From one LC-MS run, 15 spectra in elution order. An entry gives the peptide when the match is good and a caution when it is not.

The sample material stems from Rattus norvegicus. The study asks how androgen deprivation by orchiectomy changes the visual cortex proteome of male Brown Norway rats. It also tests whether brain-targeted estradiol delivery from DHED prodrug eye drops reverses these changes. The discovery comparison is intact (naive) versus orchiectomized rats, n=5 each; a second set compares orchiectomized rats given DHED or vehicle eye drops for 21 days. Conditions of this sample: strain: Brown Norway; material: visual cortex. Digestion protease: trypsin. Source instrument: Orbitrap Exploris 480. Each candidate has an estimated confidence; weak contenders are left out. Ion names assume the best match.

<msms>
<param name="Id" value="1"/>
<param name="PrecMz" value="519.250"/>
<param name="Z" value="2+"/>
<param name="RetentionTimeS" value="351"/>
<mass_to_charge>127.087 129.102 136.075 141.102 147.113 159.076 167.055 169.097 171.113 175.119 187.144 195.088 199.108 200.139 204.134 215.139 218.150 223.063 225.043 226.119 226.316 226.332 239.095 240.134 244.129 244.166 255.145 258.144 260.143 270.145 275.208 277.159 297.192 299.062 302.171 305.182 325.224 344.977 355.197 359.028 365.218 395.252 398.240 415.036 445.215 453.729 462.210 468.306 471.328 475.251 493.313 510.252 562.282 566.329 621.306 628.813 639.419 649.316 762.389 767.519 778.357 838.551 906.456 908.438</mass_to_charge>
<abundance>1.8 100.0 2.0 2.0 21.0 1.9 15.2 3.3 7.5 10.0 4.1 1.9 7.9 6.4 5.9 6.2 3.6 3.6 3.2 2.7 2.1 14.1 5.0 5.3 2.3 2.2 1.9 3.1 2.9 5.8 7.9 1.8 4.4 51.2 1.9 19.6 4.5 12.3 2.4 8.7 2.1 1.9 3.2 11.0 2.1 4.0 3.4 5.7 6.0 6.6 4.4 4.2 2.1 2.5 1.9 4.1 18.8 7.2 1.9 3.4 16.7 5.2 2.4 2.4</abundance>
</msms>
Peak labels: y_1-H2O (129.102) | y_1 (147.113) | b_2 (260.143) | y_9-NH3++ (445.215) | y_9++ (453.729) | y_5 (475.251) | y_6 (562.282) | y_7 (649.316) | y_8 (778.357) | y_9 (906.456)
Match: MKESSPSGSK, probability 0.90
Theoretical neutral mass: 1036.4859 Da; Bonds covered: 6 of 9

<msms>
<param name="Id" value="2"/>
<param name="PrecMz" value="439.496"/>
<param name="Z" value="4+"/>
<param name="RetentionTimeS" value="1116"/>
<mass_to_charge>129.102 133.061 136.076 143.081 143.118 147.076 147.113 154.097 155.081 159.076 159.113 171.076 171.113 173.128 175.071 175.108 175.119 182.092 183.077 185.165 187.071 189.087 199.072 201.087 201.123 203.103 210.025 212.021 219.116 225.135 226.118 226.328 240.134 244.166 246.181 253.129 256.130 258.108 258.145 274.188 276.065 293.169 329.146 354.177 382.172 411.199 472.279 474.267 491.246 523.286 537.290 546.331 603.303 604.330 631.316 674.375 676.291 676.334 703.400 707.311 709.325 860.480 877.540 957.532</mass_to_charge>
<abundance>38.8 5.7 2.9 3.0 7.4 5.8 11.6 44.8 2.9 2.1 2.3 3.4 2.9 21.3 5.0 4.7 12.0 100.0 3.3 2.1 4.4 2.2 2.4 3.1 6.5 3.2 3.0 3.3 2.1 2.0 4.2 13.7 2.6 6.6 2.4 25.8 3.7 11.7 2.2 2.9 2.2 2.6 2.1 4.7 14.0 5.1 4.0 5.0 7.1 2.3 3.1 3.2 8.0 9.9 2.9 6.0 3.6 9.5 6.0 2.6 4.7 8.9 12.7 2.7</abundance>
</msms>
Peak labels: y_1-H2O (129.102) | y_1 (147.113) | a_2 (189.087) | b_2-H2O (199.072) | y_2 (244.166) | b_5-H2O (523.286) | y_5 (546.331) | y_6 (674.375) | y_8 (860.480) | y_9 (957.532)
Match: ESPKVEKPSVQSSKPK, probability 0.90
Theoretical neutral mass: 1753.9574 Da; Bonds covered: 6 of 15

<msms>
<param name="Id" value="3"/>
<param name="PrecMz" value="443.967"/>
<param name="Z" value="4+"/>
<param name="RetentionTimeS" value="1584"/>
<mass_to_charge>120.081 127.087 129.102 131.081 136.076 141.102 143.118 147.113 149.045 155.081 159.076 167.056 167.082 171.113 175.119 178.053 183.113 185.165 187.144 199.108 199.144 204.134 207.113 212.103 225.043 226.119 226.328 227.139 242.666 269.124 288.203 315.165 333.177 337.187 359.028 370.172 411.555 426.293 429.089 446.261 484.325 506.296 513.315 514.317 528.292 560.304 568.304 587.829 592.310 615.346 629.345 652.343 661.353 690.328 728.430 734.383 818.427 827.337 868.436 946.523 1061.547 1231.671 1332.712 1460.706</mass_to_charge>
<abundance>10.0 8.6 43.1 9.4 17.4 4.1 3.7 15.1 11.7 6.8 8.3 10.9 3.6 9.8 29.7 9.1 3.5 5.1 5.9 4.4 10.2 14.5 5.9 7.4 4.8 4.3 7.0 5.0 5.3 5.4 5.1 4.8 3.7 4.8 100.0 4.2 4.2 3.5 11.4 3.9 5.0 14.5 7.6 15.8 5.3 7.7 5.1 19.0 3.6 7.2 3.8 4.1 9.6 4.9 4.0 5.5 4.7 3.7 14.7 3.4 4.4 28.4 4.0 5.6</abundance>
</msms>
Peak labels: y_1-H2O (129.102) | y_1 (147.113) | a_2 (171.113) | b_2 (199.108) | y_2 (204.134) | y_3-H2O (315.165) | y_3 (333.177) | b_4 (370.172) | y_4 (446.261) | y_6 (690.328) | y_7 (818.427) | b_8 (827.337) | y_8 (946.523) | y_9 (1061.547) | y_13 (1460.706)
Match: TPNGPNMDKKEDLEGK, probability 0.90
Theoretical neutral mass: 1771.8411 Da; Bonds covered: 11 of 15

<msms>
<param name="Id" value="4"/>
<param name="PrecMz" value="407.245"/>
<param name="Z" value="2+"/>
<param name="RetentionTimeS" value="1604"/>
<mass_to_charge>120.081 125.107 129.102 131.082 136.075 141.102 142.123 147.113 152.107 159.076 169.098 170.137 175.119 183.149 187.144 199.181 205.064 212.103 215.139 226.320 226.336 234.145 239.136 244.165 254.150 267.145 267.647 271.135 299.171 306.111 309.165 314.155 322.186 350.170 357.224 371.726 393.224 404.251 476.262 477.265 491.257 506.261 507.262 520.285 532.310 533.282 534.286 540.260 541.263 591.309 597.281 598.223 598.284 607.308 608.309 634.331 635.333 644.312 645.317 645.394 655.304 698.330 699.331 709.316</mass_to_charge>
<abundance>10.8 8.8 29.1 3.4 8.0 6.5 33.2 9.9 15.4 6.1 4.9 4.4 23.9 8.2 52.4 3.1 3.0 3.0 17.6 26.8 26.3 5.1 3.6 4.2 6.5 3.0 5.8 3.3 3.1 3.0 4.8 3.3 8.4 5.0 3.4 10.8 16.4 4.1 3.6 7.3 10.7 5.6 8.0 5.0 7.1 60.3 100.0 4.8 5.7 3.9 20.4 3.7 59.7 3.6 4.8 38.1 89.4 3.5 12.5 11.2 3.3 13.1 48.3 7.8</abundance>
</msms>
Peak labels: y_1-H2O (129.102) | a_2 (141.102) | y_1 (147.113) | b_2 (169.098) | y_2 (234.145) | y_7++ (371.726) | y_4 (404.251) | y_5 (532.310) | y_6 (645.394)
Match: APIQGLSK, probability 0.90
Theoretical neutral mass: 812.4756 Da; Bonds covered: 6 of 7

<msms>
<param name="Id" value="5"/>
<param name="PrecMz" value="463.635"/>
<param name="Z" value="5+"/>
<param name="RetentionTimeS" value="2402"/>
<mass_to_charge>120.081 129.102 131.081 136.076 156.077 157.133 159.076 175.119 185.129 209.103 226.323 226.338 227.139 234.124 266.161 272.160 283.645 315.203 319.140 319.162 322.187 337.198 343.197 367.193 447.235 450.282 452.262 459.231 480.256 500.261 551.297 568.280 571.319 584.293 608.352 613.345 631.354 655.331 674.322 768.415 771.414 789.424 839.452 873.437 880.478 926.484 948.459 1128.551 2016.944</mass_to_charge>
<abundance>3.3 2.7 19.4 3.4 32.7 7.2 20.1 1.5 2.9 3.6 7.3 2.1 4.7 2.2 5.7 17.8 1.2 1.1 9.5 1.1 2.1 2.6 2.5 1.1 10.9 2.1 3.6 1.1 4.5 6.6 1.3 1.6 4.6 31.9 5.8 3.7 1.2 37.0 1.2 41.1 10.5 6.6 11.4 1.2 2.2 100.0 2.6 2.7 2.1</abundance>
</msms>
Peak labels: Imm-F (120.081) | Imm-Y (136.076) | a_2 (157.133) | y_1 (175.119) | b_2 (185.129) | y_8++ (459.231) | y_4 (480.256) | y_10++ (551.297) | y_17 (2016.944)
Match: ALLNNSHYYHLAHGKDFASR, probability 0.90
Theoretical neutral mass: 2313.1403 Da; Bonds covered: 6 of 19

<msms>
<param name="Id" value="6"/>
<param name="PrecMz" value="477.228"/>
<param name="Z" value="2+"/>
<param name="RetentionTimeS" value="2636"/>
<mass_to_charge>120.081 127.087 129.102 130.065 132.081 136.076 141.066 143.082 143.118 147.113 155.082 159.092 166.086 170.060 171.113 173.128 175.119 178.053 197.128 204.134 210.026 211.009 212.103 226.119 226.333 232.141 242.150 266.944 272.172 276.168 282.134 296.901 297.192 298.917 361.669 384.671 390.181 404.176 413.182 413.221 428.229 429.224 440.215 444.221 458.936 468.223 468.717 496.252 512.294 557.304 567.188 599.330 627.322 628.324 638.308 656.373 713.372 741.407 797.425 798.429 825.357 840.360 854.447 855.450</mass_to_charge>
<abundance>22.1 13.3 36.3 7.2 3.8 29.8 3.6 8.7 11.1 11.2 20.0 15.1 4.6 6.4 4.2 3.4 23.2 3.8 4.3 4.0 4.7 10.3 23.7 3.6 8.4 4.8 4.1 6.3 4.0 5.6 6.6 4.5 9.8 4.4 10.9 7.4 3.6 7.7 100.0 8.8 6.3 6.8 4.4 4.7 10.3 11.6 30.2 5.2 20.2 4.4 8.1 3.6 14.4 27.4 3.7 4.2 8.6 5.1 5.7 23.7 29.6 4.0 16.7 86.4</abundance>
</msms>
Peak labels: Imm-F (120.081) | a_2 (173.128) | y_1 (175.119) | parent-H2O++ (468.223) | parent-NH3++ (468.717) | y_5 (638.308) | y_7 (840.360)
Match: LSDNMFAR, probability 0.90
Theoretical neutral mass: 952.4437 Da; Bonds covered: 3 of 7

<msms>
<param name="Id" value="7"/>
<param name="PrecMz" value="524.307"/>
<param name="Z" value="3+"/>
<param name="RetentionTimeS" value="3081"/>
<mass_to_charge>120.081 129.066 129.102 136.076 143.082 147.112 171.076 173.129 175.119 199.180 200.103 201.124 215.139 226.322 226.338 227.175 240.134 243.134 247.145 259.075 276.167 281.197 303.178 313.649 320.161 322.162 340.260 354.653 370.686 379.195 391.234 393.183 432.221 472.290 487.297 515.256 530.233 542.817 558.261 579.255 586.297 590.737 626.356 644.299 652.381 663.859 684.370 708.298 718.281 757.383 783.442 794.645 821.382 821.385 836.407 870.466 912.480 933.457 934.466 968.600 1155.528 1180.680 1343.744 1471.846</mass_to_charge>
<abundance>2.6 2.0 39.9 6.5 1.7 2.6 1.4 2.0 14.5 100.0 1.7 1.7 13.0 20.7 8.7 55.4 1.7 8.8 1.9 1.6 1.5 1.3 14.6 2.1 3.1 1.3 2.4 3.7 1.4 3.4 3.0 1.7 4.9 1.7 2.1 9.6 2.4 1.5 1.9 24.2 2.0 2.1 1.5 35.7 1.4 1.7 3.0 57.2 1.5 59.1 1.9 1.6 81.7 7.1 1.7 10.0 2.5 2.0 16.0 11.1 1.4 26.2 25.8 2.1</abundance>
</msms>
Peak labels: Imm-Y (136.076) | y_1 (175.119) | b_3 (391.234) | y_4 (472.290) | y_11-NH3++ (663.859) | y_8 (968.600) | y_10 (1180.680) | y_11 (1343.744) | y_12 (1471.846)
Match: VKYPDNLLRPLSR, probability 0.90
Theoretical neutral mass: 1569.8991 Da; Bonds covered: 6 of 12
Looks chimeric with: LLIEM(ox)EQR (2+), giving b_2 (227.175) | y_2 (303.178) | b_3 (340.260) | y_3 (432.221) | y_4 (579.255) | y_5 (708.298) | y_6 (821.382) | y_7 (934.466)

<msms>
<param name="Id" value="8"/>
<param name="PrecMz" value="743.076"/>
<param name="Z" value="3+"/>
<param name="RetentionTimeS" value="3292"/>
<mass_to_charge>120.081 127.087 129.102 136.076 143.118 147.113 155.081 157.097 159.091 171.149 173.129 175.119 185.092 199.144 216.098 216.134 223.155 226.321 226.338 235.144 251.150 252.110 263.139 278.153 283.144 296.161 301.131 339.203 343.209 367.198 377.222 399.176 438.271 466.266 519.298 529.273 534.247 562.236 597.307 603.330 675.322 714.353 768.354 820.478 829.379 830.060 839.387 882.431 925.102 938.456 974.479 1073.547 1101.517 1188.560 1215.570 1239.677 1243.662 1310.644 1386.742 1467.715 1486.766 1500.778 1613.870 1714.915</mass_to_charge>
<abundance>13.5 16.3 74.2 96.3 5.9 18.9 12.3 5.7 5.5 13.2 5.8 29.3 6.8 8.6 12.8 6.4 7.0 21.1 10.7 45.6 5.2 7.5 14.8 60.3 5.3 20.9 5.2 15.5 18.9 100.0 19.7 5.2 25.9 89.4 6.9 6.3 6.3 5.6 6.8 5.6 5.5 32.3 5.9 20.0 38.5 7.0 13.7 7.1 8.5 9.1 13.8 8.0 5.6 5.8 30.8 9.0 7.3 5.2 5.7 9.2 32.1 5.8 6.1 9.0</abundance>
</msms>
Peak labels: Imm-F (120.081) | a_2 (171.149) | y_1 (175.119) | b_2 (199.144) | y_8 (820.478) | y_12 (1239.677) | y_13 (1386.742) | y_14 (1500.778) | y_15 (1613.870) | y_16 (1714.915)
Match: VVTNVTLNFGPQHPAAHGVLR, probability 0.90
Theoretical neutral mass: 2226.2022 Da; Bonds covered: 8 of 20

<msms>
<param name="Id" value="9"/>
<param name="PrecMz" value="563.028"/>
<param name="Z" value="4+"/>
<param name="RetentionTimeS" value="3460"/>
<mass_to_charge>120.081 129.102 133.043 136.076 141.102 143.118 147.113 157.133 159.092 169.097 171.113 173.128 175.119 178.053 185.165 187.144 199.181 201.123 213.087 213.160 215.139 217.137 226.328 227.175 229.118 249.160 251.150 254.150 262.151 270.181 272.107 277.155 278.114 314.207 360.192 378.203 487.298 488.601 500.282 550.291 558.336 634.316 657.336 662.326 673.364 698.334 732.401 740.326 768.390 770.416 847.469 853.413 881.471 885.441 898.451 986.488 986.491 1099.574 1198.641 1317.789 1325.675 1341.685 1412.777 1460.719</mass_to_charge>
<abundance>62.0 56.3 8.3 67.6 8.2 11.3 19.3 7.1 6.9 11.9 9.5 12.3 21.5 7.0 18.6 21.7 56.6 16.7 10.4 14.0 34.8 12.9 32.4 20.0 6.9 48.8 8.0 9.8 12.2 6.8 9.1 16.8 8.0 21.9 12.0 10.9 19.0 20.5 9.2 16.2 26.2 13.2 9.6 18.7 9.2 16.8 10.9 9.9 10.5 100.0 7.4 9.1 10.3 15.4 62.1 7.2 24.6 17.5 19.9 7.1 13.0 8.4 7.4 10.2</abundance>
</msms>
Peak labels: Imm-F (120.081) | y_1-H2O (129.102) | Imm-C(cam) (133.043) | y_1 (147.113) | a_2 (173.128) | b_2 (201.123) | b_3-H2O (254.150) | y_5 (657.336) | y_6-NH3 (768.390)
Match: LSAIPVSAFC(cam)DSESKPHFEK, probability 0.60
Looks chimeric with: LYTLVLTDPDAPSRK (3+), giving b_2 (277.155) | b_3 (378.203) | y_4 (487.298) | y_5 (558.336) | y_6 (673.364) | y_7 (770.416) | y_8 (885.441) | y_9 (986.491) | y_10 (1099.574) | y_11 (1198.641) | y_13 (1412.777)

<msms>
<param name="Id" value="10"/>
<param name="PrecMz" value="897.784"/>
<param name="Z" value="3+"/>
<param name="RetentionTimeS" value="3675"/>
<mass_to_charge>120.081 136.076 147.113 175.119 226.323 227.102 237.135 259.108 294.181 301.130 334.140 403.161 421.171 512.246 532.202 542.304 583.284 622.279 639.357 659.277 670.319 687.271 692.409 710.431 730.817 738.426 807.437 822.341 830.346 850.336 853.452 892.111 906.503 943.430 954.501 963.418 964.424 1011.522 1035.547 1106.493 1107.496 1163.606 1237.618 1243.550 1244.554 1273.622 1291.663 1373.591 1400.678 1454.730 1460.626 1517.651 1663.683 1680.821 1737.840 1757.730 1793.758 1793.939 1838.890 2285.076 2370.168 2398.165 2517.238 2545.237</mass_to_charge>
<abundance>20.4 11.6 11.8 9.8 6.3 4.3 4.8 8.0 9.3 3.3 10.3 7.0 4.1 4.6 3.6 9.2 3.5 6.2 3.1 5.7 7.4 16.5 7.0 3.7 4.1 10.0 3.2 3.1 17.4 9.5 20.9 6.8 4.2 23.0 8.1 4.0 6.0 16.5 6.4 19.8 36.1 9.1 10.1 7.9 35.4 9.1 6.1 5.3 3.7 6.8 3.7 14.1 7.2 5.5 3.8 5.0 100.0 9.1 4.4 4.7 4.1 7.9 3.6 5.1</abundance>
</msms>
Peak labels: Imm-F (120.081) | Imm-Y (136.076) | y_1 (147.113) | y_2 (294.181) | EYQ-H2O internal (403.161) | EYQ internal (421.171) | b_6 (542.304) | b_7 (639.357) | y_5 (692.409) | a_8 (710.431) | b_8 (738.426) | y_6 (807.437) | b_9 (853.452) | parent-NH3+++ (892.111) | y_7 (906.503) | b_10 (954.501) | b_11 (1011.522) | y_8 (1035.547) | y_9 (1163.606) | b_13 (1237.618) | y_10 (1291.663) | b_14 (1400.678) | y_11 (1454.730) | y_13 (1680.821) | y_14 (1737.840) | y_15 (1838.890) | b_21 (2285.076) | a_22 (2370.168) | b_22 (2398.165) | y_23-H2O (2517.238) | b_23 (2545.237)
Match: RLASGGPVDTGPEYQQEVDRELFK, probability 0.99
Theoretical neutral mass: 2690.3300 Da; Bonds covered: 16 of 23

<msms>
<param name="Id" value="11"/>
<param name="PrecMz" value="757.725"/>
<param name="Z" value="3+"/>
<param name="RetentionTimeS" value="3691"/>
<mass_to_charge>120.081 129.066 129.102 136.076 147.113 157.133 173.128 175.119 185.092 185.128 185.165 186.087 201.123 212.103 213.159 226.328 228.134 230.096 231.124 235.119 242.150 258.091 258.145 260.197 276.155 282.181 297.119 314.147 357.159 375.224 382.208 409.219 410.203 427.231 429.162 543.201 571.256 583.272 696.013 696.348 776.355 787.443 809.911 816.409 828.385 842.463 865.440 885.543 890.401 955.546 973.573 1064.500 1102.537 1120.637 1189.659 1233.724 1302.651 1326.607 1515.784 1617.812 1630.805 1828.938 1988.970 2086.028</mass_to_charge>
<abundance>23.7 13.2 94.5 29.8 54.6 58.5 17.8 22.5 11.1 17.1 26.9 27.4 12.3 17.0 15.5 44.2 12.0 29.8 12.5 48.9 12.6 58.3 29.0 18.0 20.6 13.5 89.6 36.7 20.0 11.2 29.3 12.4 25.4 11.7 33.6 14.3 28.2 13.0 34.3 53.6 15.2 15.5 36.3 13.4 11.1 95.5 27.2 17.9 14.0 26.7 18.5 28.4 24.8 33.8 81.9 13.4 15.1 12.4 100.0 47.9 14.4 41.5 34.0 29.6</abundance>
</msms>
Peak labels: y_1-H2O (129.102) | y_1 (147.113) | b_2 (186.087) | y_2 (260.197) | b_3-NH3 (297.119) | b_3 (314.147) | b_4-H2O (409.219) | b_4-NH3 (410.203) | b_4 (427.231) | PSED internal (429.162) | PQEEV internal (583.272) | y_7 (842.463) | y_8 (955.546) | b_10-H2O (1064.500) | y_10 (1189.659) | y_14 (1617.812)
Match: QGQIINPSEDPHLPQEEVLK, probability 0.90
Theoretical neutral mass: 2270.1543 Da; Bonds covered: 9 of 19

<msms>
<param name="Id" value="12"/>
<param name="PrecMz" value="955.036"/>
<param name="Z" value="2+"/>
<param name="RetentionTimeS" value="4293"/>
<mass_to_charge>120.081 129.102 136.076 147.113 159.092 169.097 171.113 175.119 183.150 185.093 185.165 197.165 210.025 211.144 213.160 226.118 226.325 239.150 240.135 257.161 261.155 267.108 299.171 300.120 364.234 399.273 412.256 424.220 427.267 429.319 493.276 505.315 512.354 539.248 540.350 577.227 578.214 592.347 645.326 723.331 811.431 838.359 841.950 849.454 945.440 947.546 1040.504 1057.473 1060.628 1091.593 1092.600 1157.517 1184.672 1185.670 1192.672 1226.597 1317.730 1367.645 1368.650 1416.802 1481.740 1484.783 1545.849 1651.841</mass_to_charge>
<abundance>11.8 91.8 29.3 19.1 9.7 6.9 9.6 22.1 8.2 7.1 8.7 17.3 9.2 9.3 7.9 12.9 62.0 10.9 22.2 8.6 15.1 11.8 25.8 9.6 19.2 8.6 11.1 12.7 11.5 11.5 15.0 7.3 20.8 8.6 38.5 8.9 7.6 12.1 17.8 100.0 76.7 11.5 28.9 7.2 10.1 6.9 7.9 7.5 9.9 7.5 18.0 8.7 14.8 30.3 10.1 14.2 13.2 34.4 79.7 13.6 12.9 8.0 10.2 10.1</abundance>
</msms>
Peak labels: y_1-H2O (129.102) | y_1 (147.113) | b_3 (364.234) | b_4 (493.276) | b_5 (592.347) | y_14++ (841.950) | b_7 (849.454) | y_8 (947.546) | y_9 (1060.628) | y_11 (1317.730) | y_12 (1416.802) | y_13 (1545.849)
Match: LLHEVQELTTEVEKIK, probability 0.90
Theoretical neutral mass: 1908.0568 Da; Bonds covered: 7 of 15

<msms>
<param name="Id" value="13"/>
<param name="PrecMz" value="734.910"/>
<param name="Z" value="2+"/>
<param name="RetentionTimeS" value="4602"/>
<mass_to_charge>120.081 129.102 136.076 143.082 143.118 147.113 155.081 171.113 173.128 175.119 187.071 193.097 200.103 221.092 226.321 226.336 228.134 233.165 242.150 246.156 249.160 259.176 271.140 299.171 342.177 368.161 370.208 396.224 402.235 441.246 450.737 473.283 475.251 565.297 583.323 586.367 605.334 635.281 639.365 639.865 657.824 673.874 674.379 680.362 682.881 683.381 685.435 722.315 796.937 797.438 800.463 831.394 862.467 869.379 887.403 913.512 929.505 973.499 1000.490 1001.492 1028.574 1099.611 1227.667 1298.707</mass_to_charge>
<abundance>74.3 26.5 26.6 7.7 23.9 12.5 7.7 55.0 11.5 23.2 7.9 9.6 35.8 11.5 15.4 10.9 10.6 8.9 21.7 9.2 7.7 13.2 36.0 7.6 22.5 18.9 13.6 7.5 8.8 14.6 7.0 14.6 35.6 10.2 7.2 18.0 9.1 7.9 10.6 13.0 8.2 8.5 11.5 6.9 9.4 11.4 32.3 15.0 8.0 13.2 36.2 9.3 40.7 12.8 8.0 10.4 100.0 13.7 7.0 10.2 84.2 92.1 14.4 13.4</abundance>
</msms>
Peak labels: AA internal (143.082) | a_2 (143.118) | b_2 (171.113) | y_1 (175.119) | AQ internal (200.103) | LN internal (228.134) | b_3 (242.150) | y_2 (246.156) | AAQ internal (271.140) | QAV internal (299.171) | AAQA internal (342.177) | b_4 (370.208) | b_5 (441.246) | y_4 (473.283) | y_5 (586.367) | y_11-H2O++ (605.334) | y_6 (685.435) | y_7 (800.463) | y_8 (929.505) | y_9 (1028.574) | y_10 (1099.611) | y_11 (1227.667) | y_12 (1298.707)
Match: VAAQAVEDVLNIAR, probability 0.99
Theoretical neutral mass: 1467.8045 Da; Bonds covered: 11 of 13
Looks chimeric with: M(ox)RYVASYLLAALGGNSNPSAK (3+), giving y_1 (147.113) | y_4 (402.235) | y_9 (831.394) | b_7 (887.403) | b_8 (1000.490)

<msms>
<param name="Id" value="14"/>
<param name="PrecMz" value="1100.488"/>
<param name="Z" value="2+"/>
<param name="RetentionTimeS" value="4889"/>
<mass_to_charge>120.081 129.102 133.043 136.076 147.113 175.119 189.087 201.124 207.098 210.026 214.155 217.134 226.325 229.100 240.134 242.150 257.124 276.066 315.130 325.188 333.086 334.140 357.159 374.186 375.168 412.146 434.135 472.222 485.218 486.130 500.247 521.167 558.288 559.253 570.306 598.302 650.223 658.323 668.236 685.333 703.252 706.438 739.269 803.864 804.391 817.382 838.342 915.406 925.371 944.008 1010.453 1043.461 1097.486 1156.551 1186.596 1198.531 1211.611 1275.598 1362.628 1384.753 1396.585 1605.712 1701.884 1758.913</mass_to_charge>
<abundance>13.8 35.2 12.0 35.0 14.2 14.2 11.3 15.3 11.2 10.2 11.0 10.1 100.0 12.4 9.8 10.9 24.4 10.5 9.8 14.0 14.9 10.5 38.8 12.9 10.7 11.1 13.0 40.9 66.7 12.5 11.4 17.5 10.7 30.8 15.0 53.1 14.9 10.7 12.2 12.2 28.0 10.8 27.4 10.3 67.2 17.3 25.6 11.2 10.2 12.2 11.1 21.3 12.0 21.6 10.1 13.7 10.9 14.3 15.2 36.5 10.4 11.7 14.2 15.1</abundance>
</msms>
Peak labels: Imm-F (120.081) | Imm-C(cam) (133.043) | b_2 (189.087) | y_2 (207.098) | PNL internal (325.188) | GC(cam)D internal (333.086) | DFA internal (334.140) | PMQ internal (357.159) | NLM(ox) internal (375.168) | TGC(cam)D internal (434.135) | PNLM(ox) internal (472.222) | PMQQ internal (485.218) | b_5 (521.167) | y_5-H2O (558.288) | PMQQI internal (598.302) | b_6-H2O (650.223) | b_6 (668.236) | PMQQIS internal (685.333) | b_7 (739.269) | y_7 (804.391) | b_8 (838.342) | b_9 (925.371) | y_11-CH4SO (1211.611) | y_11 (1275.598) | y_12 (1362.628) | b_13 (1396.585)
Match: STGC(cam)DFAVSPNLM(ox)PMQQIST, probability 0.90
Theoretical neutral mass: 2198.9646 Da; Bonds covered: 8 of 19
Looks chimeric with: GQEKGPGYPQAEALLAEAMLK (2+), giving y_1 (147.113) | b_3 (315.130) | b_5 (500.247) | b_8 (817.382) | y_13 (1384.753) | y_16 (1701.884) | y_17 (1758.913)

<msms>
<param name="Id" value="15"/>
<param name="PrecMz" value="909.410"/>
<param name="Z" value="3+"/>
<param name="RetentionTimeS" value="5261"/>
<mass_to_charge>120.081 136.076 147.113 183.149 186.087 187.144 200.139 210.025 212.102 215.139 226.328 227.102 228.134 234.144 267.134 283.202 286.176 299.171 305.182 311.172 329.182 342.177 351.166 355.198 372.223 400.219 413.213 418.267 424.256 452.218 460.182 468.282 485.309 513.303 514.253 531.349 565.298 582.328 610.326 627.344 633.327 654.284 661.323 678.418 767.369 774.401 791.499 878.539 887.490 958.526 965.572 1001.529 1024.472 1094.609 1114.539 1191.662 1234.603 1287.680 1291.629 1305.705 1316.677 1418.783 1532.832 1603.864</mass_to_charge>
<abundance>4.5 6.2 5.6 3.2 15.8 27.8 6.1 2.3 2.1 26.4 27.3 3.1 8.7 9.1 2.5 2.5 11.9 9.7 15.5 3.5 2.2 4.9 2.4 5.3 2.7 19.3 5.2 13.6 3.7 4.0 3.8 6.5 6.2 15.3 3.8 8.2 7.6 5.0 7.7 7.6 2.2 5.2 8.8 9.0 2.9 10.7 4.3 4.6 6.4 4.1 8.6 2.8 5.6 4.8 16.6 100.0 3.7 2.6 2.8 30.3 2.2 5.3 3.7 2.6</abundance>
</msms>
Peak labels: Imm-F (120.081) | Imm-Y (136.076) | y_5 (654.284) | y_6 (767.369) | y_8 (1024.472) | y_10 (1234.603) | y_11 (1291.629)
Match: YFYDQC(cam)PAVAGYGPIEQLSDYNR, probability 0.90
Theoretical neutral mass: 2725.2119 Da; Bonds covered: 5 of 22
Looks chimeric with: TLANLNPESSLFIIASK (2+), giving y_1 (147.113) | b_2 (215.139) | y_2 (234.144) | b_3 (286.176) | y_3 (305.182) | b_4 (400.219) | y_4 (418.267) | b_5 (513.303) | y_5 (531.349) | b_6 (627.344) | y_6 (678.418) | y_7 (791.499) | y_8 (878.539) | y_9 (965.572) | y_10 (1094.609) | y_11 (1191.662) | y_12 (1305.705) | y_13 (1418.783) | y_14 (1532.832) | y_15 (1603.864)